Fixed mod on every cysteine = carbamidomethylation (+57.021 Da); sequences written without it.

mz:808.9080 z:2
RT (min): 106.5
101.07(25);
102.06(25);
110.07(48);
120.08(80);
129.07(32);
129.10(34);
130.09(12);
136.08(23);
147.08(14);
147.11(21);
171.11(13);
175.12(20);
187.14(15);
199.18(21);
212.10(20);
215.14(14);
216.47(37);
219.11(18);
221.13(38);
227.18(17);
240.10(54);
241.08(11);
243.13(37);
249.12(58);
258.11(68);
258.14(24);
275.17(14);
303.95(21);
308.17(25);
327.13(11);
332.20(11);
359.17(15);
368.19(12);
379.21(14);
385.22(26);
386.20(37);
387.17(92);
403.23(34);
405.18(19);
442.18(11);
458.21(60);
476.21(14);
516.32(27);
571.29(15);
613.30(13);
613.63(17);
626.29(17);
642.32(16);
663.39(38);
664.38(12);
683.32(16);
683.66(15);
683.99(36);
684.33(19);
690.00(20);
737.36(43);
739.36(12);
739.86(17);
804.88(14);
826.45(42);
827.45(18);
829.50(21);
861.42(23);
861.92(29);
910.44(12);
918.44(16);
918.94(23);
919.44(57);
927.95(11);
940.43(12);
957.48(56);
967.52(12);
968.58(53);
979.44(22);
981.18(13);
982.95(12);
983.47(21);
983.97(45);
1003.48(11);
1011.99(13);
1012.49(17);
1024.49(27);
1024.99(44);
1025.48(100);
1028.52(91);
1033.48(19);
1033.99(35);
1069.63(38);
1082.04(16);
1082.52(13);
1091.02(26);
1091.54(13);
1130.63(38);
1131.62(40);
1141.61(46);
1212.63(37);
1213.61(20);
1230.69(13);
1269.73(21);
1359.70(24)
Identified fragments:
147.11	y1
275.17	y2
403.23	y3
516.32	y4
663.39	y5
826.45	y6
957.48	y7
1028.52	y8
1141.61	y9
1212.63	y10
1359.70	y11
258.11	b2
405.18	b3
476.21	b4
129.10	y1-H2O
130.09	y1-NH3
258.14	y2-NH3
385.22	y3-H2O
386.20	y3-NH3
240.10	b2-H2O
241.08	b2-NH3
387.17	b3-H2O
458.21	b4-H2O
571.29	b5-H2O
642.32	b6-H2O
102.06	a1
332.20	int. FAL
442.18	int. MYF
101.07	immonium Q
120.08	immonium F
136.08	immonium Y
Suggested sequence: EQFALAMYFIQQK
Confidence: good
Modified residues: none | Theoretical neutral mass: 1615.8069 Da | Precursor mass error: -3.3 ppm | Explained intensity: 40% | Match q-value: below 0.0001 | Observed mass: 1615.801 Da | Order not fixed by the main ion series: E1-Q2

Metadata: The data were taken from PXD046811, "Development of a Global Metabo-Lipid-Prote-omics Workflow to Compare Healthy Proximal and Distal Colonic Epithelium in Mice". Derived from Mus musculus. Recorded for this sample: genotype: wild type; health: healthy. Cleaved with trypsin. MS2 spectra: HCD, acquired on Q Exactive HF-X.